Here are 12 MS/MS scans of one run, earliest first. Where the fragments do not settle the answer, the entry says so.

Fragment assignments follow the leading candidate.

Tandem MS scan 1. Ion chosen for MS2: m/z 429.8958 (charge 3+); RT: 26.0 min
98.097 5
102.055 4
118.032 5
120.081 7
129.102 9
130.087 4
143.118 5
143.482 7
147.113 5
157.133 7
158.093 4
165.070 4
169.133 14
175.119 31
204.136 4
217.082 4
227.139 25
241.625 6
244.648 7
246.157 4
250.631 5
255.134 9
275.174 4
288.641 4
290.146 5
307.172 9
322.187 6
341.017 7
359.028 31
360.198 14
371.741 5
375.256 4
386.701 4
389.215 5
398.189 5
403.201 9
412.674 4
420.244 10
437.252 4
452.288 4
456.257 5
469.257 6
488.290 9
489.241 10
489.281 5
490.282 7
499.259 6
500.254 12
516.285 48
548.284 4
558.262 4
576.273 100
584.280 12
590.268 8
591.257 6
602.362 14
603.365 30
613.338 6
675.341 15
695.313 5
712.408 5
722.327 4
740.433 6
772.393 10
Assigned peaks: 576.27 -> y_5 | 516.29 -> b_4 | 175.12 -> y_1 | 675.34 -> y_6 | 360.20 -> y_3 | 772.39 -> y_7 | 489.24 -> y_4 | 403.20 -> b_3 | 488.29 -> a_4 | 307.17 -> b_5++ | 613.34 -> b_5 | 499.26 -> b_4-NH3 | 712.41 -> b_6 | 246.16 -> y_2 | 452.29 -> b_4-CH4SO | 386.70 -> y_7++ | 102.06 -> imm(E) | 548.28 -> b_10-H2O++ | 558.26 -> y_5-H2O | 158.09 -> y_1-NH3 | 288.64 -> y_5++ | 217.08 -> internal SE
Proposed peptides:
- [Delta:H(2)C(2)]-KTM[Oxidation]IPVSENAR, doubtful

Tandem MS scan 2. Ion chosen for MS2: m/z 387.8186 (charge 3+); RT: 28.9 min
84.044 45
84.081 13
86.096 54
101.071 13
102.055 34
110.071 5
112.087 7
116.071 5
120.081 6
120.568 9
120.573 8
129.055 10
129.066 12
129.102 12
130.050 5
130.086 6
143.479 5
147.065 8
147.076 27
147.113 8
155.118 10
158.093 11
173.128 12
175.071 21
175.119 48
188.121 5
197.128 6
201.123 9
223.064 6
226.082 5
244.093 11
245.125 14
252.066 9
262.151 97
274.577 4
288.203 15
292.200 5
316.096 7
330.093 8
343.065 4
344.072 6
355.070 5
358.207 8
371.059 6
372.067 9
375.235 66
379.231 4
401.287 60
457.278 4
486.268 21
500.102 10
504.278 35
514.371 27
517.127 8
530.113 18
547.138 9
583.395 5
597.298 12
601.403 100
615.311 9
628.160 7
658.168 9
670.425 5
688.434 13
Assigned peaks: 262.15 -> y_2 | 375.24 -> y_3 | 86.10 -> imm(L/I) | 175.12 -> y_1 | 84.04 -> imm(E-H2O) | 504.28 -> y_4 | 102.06 -> imm(E) | 486.27 -> y_4-H2O | 530.11 -> b_4 | 245.13 -> y_2-NH3 | 101.07 -> imm(Q) | 158.09 -> y_1-NH3 | 615.31 -> y_5-NH3 | 658.17 -> b_5 | 358.21 -> y_3-NH3 | 112.09 -> imm(R-NH3) | 188.12 -> y_3++
Proposed peptides:
- M[Oxidation]SIEQELSR with an iron(III) ion in place of three protons (+52.911 Da) (unlocalised), fairly confident

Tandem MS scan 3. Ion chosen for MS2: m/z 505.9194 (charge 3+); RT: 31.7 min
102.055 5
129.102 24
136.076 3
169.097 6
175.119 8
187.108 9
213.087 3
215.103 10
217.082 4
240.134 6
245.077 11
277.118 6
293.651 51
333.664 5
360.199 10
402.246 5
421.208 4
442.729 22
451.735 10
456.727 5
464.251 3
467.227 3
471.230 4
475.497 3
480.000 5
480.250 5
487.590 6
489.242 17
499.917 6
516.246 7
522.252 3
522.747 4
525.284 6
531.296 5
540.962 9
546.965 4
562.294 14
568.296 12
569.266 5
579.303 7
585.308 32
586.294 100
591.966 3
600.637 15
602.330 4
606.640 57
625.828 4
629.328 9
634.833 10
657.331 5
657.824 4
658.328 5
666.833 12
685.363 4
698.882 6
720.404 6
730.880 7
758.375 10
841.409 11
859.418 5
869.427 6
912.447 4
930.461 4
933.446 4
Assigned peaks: 586.29 -> y_5 | 293.65 -> y_5++ | 489.24 -> y_4 | 841.41 -> b_7-H2O | 360.20 -> y_3 | 758.38 -> b_6-H2O | 629.33 -> b_5-H2O | 175.12 -> y_1 | 516.25 -> b_4-H2O | 240.13 -> b_2-H2O | 499.92 -> precursor-H2O+++ | 277.12 -> internal FE | 169.10 -> internal AP | 859.42 -> b_7 | 456.73 -> b_8-H2O++ | 569.27 -> y_5-NH3 | 102.06 -> a_1 | 657.33 -> y_6 | 421.21 -> b_7-H2O++ | 912.45 -> b_8-H2O | 471.23 -> y_4-H2O | 930.46 -> b_8 | 213.09 -> internal ET[Dehydrated]
Proposed peptides:
- EKFEIET[Dehydrated]APENAR, doubtful
- EKFEIE[Dehydrated]TAPENAR, doubtful
- EKFE[Dehydrated]IETAPENAR, doubtful
- E[Dehydrated]KFEIETAPENAR, doubtful
The doubt is over which residue is modified.

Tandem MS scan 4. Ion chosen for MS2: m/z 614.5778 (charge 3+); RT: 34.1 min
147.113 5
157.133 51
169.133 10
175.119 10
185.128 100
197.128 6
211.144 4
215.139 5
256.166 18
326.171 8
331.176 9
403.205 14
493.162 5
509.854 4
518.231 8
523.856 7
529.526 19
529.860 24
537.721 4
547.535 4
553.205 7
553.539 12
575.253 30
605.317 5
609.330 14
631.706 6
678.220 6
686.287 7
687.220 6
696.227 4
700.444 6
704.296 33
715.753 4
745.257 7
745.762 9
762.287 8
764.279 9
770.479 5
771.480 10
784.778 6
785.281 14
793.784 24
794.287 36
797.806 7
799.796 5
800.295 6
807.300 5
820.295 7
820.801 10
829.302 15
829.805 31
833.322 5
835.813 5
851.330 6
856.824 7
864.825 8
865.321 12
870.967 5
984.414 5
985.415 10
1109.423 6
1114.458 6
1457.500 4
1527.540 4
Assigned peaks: 185.13 -> b_2 | 157.13 -> a_2 | 794.29 -> y_13++ isotope | 704.30 -> y_6 | 575.25 -> y_5 | 793.78 -> y_13++ | 529.86 -> y_13+++ isotope | 529.53 -> y_13+++ | 256.17 -> b_3 | 829.30 -> y_14++ | 403.21 -> y_3 | 865.32 -> y_15++ isotope | 553.54 -> y_14+++ isotope | 169.13 -> internal PV-CO | 820.80 -> y_14-H2O++ isotope | 175.12 -> y_1 | 745.76 -> y_12++ isotope | 326.17 -> internal PVE | 518.23 -> y_4 | 864.83 -> y_15++ | 553.21 -> y_14+++ | 745.26 -> y_12++ | 686.29 -> y_6-H2O | 820.30 -> y_14-H2O++ | 784.78 -> y_13-H2O++ | 197.13 -> internal PV | 851.33 -> y_7 | 833.32 -> y_7-H2O
Proposed peptides:
- LAAPVEVEEM[Oxidation]EGDNNR with an iron(III) ion in place of three protons (+52.911 Da) (unlocalised), fairly confident

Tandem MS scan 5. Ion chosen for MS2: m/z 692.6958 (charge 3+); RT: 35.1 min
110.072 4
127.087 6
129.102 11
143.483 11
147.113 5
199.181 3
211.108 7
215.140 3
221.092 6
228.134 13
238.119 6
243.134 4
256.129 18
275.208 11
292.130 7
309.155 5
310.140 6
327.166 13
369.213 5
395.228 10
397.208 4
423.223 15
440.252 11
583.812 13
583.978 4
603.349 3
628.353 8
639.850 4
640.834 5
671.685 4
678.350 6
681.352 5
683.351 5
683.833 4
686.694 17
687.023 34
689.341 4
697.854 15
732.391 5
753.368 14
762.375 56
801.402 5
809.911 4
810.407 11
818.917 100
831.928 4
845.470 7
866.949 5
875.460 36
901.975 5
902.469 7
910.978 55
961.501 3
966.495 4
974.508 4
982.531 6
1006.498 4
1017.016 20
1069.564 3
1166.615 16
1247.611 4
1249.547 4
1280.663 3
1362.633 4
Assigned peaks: 818.92 -> y_14++ | 762.38 -> y_13++ | 910.98 -> y_16++ | 875.46 -> y_15++ | 687.02 -> precursor-NH3+++ | 256.13 -> b_2 | 686.69 -> precursor-H2O+++ | 1166.62 -> y_10 | 697.85 -> y_12++ | 423.22 -> b_4-NH3 | 753.37 -> y_13-H2O++ | 327.17 -> b_3 | 583.81 -> y_10++ | 228.13 -> a_2 | 275.21 -> y_2 | 129.10 -> y_1-H2O | 810.41 -> y_14-NH3++ | 440.25 -> b_4 | 845.47 -> y_7 | 902.47 -> y_16-NH3++ | 127.09 -> a_1 | 238.12 -> b_2-H2O | 982.53 -> y_8 | 310.14 -> b_3-NH3 | 147.11 -> y_1 | 732.39 -> y_6 | 640.83 -> y_11++ | 901.98 -> y_16-H2O++ | 866.95 -> y_15-NH3++ | 801.40 -> b_14++ | 309.16 -> b_3-H2O | 583.98 -> y_15+++ | 809.91 -> y_14-H2O++ | 110.07 -> imm(H) | 243.13 -> internal IE | 689.34 -> y_12-NH3++ | 1280.66 -> y_11 | 215.14 -> internal IE-CO | 961.50 -> y_17++ | 1069.56 -> y_9 | 603.35 -> y_5
Proposed peptides:
- [Delta:H(2)C(2)]-QTAIIENNPSHLEQAEKK, leaning

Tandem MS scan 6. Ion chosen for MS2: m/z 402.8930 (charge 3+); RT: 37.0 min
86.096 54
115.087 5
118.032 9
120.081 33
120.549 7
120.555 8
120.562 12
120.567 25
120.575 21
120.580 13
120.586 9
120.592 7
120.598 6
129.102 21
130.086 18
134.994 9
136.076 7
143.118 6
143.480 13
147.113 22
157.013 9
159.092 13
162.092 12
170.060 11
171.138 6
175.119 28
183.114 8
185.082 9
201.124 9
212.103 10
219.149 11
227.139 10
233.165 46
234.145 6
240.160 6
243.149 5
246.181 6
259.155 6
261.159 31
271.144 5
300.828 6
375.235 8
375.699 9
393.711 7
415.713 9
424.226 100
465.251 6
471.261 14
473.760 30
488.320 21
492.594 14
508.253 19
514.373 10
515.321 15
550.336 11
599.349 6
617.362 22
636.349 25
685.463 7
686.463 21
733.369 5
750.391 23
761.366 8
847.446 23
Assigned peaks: 424.23 -> y_7++ | 86.10 -> imm(L/I) | 233.17 -> a_2 | 120.08 -> imm(F) | 261.16 -> b_2 | 473.76 -> y_8++ | 175.12 -> y_1 | 636.35 -> y_5 | 847.45 -> y_7 | 750.39 -> y_6 | 508.25 -> y_4 | 212.10 -> internal PN | 415.71 -> y_7-NH3++ | 375.70 -> y_6++ | 465.25 -> y_8-NH3++ | 243.15 -> b_2-H2O | 733.37 -> y_6-NH3
Proposed peptides:
- LFVPNKLM[Dioxidation]GR, fairly confident

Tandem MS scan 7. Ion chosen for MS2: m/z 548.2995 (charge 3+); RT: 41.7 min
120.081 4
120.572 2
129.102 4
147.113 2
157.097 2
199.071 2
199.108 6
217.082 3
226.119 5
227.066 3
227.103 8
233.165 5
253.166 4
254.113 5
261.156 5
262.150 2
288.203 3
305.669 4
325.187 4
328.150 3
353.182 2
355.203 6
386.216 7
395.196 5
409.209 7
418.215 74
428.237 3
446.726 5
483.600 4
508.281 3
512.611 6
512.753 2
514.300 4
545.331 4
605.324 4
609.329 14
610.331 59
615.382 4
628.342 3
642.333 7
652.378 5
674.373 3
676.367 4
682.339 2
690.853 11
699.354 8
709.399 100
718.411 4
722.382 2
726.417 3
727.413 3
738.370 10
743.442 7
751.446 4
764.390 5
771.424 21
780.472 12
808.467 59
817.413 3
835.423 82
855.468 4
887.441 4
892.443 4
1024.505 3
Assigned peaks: 709.40 -> b_6 | 835.42 -> y_7 | 418.22 -> y_7++ | 610.33 -> b_5 | 808.47 -> b_7 | 771.42 -> y_7-CH4SO | 609.33 -> y_5 | 780.47 -> a_7 | 738.37 -> y_6 | 227.10 -> internal PE | 409.21 -> y_7-H2O++ | 386.22 -> y_7-CH4SO++ | 355.20 -> b_6++ | 199.11 -> internal PE-CO | 395.20 -> y_3 | 305.67 -> b_5++ | 253.17 -> b_2-NH3 | 545.33 -> y_5-CH4SO | 129.10 -> y_1-H2O | 817.41 -> y_7-H2O | 328.15 -> internal PET | 508.28 -> y_4 | 674.37 -> y_6-CH4SO | 147.11 -> y_1
Proposed peptides:
- IRPAD[Carbamidomethyl]VVPETIM[Oxidation]TK, tentative
- [Carbamidomethyl]-IRPADVVPETIM[Oxidation]TK, doubtful
The doubt is over which residue is modified.

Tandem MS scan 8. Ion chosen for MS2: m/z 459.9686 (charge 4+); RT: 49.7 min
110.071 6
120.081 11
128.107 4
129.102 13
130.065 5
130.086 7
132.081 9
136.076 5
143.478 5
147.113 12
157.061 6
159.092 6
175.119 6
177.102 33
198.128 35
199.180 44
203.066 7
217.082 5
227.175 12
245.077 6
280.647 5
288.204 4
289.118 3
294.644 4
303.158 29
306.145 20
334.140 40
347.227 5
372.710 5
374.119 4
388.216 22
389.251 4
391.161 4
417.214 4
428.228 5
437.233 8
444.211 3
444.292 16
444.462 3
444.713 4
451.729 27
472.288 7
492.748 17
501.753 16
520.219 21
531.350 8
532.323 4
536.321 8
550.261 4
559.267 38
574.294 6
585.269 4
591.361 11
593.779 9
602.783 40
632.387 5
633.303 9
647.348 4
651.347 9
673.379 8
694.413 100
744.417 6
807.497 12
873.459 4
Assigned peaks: 602.78 -> y_10++ | 334.14 -> b_2 | 559.27 -> y_9++ | 177.10 -> a_1 | 520.22 -> b_3 | 306.15 -> a_2 | 492.75 -> y_8-H2O++ | 501.75 -> y_8++ | 129.10 -> y_1-H2O | 147.11 -> y_1 | 120.08 -> imm(F) | 593.78 -> y_10-H2O++ | 633.30 -> b_4 | 437.23 -> y_7++ | 536.32 -> y_4 | 673.38 -> y_5 | 130.09 -> y_1-NH3 | 203.07 -> internal SD | 744.42 -> y_6 | 245.08 -> internal DE | 110.07 -> imm(H) | 159.09 -> imm(W) | 428.23 -> y_7-H2O++ | 372.71 -> y_6++ | 217.08 -> internal DE-CO | 389.25 -> y_3 | 873.46 -> y_7 | 550.26 -> y_9-H2O++ | 374.12 -> internal DEE
Proposed peptides:
- [Carbamidomethyl]-FEWLSDEEAHFNKK, tentative
- FE[Carbamidomethyl]WLSDEEAHFNKK, doubtful
The doubt is over which residue is modified.

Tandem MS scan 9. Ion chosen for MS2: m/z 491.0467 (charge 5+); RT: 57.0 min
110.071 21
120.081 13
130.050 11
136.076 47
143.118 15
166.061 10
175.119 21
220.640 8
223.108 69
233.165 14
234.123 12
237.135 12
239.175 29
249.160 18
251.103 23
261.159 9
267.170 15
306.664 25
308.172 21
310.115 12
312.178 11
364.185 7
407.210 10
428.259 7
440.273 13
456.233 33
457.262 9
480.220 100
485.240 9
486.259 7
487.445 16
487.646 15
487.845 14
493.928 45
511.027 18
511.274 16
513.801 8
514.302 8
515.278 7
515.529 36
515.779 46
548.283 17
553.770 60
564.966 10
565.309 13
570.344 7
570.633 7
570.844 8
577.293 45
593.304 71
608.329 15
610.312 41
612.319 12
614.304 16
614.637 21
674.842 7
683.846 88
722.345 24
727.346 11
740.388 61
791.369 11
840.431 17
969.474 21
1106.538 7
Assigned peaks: 480.22 -> b_4 | 683.85 -> y_11++ | 593.30 -> b_5 | 223.11 -> internal SY-CO | 740.39 -> y_12++ | 553.77 -> y_9++ | 136.08 -> imm(Y) | 493.93 -> y_12+++ | 577.29 -> y_14+++ | 610.31 -> y_10++ | 456.23 -> y_11+++ | 306.66 -> y_5++ | 722.35 -> b_6 | 251.10 -> internal SY | 308.17 -> b_2 | 969.47 -> y_8 | 110.07 -> imm(H) | 175.12 -> y_1 | 840.43 -> y_7 | 548.28 -> y_13+++ | 487.45 -> precursor-H2O^5 | 487.65 -> precursor-NH3^5 | 233.17 -> internal IF-CO | 487.85 -> precursor-NH3^5 isotope | 565.31 -> a_5 | 120.08 -> imm(F) | 440.27 -> y_3 | 612.32 -> y_5 | 791.37 -> b_7-H2O | 727.35 -> y_6 | 312.18 -> y_2 | 407.21 -> y_10+++ | 261.16 -> internal IF | 485.24 -> y_8++ | 220.64 -> y_3++ | 1106.54 -> y_9 | 674.84 -> y_11-H2O++ | 364.19 -> internal SYI
Proposed peptides:
- IH[Carbamidomethyl]GDLESYIFLHELDGDKHR, tentative
- [Carbamidomethyl]-IHGDLESYIFLHELDGDKHR, doubtful
- IHGD[Carbamidomethyl]LESYIFLHELDGDKHR, doubtful
The doubt is over which residue is modified.

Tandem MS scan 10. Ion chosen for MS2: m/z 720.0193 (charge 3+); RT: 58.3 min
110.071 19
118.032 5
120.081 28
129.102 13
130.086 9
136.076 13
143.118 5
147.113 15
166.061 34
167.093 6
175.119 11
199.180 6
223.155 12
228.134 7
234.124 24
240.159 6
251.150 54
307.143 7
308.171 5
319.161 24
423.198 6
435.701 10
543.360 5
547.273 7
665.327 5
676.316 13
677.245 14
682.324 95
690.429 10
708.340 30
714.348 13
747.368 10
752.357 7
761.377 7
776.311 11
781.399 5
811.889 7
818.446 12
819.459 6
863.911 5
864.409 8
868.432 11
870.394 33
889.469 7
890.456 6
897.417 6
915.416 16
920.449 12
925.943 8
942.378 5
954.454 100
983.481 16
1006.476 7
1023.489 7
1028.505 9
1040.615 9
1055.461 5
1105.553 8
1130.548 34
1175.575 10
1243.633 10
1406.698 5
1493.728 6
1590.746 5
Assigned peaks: 954.45 -> y_16++ | 682.32 -> y_17+++ | 251.15 -> b_2 | 1130.55 -> y_9 | 870.39 -> y_7 | 120.08 -> imm(F) | 319.16 -> y_3 | 110.07 -> imm(H) | 983.48 -> y_8 | 915.42 -> b_8 | 147.11 -> y_1 | 676.32 -> y_6 | 136.08 -> imm(Y) | 714.35 -> precursor-NH3+++ | 129.10 -> y_1-H2O | 223.16 -> a_2 | 920.45 -> b_15++ | 868.43 -> y_14++ | 1175.58 -> b_10 | 747.37 -> y_12++ | 1243.63 -> y_10 | 435.70 -> y_7++ | 1028.51 -> b_9 | 130.09 -> y_1-NH3 | 925.94 -> y_15++ | 752.36 -> b_7 | 1006.48 -> b_17++ | 811.89 -> y_13++ | 547.27 -> y_5 | 423.20 -> b_4 | 1493.73 -> y_12 | 897.42 -> b_8-H2O | 308.17 -> b_3 | 1406.70 -> y_11 | 665.33 -> b_6
Proposed peptides:
- IHGDLESYIFLH[Carbamidomethyl]ELDGDK, fairly confident

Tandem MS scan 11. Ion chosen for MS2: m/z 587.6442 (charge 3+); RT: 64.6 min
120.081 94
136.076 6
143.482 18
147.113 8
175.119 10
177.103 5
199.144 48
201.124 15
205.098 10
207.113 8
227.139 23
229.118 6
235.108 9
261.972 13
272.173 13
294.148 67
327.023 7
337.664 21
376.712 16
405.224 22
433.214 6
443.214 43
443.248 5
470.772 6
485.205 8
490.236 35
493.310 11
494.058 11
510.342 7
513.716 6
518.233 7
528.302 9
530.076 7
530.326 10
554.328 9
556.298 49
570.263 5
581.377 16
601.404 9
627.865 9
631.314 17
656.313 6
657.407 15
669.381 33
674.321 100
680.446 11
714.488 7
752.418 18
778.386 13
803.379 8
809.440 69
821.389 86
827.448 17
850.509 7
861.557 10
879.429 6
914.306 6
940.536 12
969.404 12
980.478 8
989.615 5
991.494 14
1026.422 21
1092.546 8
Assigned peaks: 674.32 -> y_7 | 120.08 -> imm(F) | 821.39 -> y_8 | 809.44 -> b_8-H2O | 294.15 -> y_6++ | 556.30 -> b_5 | 199.14 -> a_2 | 443.21 -> b_4 | 490.24 -> y_5 | 669.38 -> b_6 | 227.14 -> b_2 | 337.66 -> y_7++ | 752.42 -> b_7-H2O | 827.45 -> b_8 | 201.12 -> internal DI-CO | 991.49 -> y_10 | 940.54 -> b_9 | 175.12 -> y_1 | 528.30 -> a_5 | 235.11 -> internal FS | 1092.55 -> y_11 | 207.11 -> internal FS-CO | 803.38 -> y_8-H2O | 433.21 -> y_4 | 229.12 -> internal DI | 656.31 -> y_7-H2O | 443.25 -> internal ITDI | 570.26 -> y_6-NH3
Proposed peptides:
- [Delta:H(2)C(2)]-SITDILTGLFSPGSGNR, leaning

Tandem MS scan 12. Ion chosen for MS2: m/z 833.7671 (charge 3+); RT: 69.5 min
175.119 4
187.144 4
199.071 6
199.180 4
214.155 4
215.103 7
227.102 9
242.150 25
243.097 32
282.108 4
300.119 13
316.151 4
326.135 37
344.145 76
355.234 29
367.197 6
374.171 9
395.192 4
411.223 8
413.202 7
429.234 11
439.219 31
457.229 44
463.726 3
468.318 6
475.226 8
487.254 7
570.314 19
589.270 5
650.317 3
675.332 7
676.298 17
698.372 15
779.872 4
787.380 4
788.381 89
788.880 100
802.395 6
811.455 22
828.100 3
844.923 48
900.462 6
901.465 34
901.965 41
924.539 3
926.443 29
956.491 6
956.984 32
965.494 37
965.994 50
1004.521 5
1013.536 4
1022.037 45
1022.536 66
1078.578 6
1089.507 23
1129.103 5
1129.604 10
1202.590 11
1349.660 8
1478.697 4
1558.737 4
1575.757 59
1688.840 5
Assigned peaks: 788.88 -> y_13++ isotope | 788.38 -> y_13++ | 344.15 -> b_3 | 1022.54 -> y_17++ isotope | 1575.76 -> y_13 | 965.99 -> y_16++ isotope | 844.92 -> y_14++ | 1022.04 -> y_17++ | 457.23 -> b_4 | 901.97 -> y_15++ isotope | 965.49 -> y_16++ | 326.14 -> b_3-H2O | 901.47 -> y_15++ | 956.98 -> y_16-NH3++ | 243.10 -> b_2 | 439.22 -> b_4-H2O | 355.23 -> internal IIQ | 926.44 -> y_8 | 242.15 -> internal IQ | 1089.51 -> y_9 | 811.46 -> b_7 | 570.31 -> b_5 | 676.30 -> y_6 | 698.37 -> b_6 | 429.23 -> a_4 | 1202.59 -> y_10 | 1129.60 -> y_19++ isotope | 374.17 -> internal PEF | 227.10 -> internal PE | 1349.66 -> y_11 | 475.23 -> y_4 | 675.33 -> y_11++ | 215.10 -> a_2 | 487.25 -> internal LPEF | 468.32 -> internal IIQL | 956.49 -> y_16-H2O++ | 1078.58 -> y_18++ | 1688.84 -> y_14 | 1129.10 -> y_19++ | 1004.52 -> b_17-NH3++ | 589.27 -> y_5 | 779.87 -> y_13-NH3++ | 1558.74 -> y_13-NH3 | 214.16 -> internal IQ-CO | 395.19 -> y_7++ | 787.38 -> internal PEFLYH | 316.15 -> a_3 | 175.12 -> y_1 | 1478.70 -> y_12 | 463.73 -> y_8++ | 650.32 -> internal PEFLY | 924.54 -> b_8
Proposed peptides:
- [Delta:H(2)C(2)]-TDTIIQLLPEFLYHLSNGNER, fairly confident

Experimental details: The sample was obtained from Caenorhabditis elegans. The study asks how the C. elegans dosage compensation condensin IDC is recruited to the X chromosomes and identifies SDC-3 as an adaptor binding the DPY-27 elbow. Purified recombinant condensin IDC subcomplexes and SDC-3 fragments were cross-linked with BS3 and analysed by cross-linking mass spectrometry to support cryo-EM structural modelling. Sample details: treatment: BS3 cross-linking; dose: 0.5 mM BS3; extract: in-gel trypsin digest of cross-linked bands. Enzyme: trypsin. Instrument for these spectra: Orbitrap Ascend.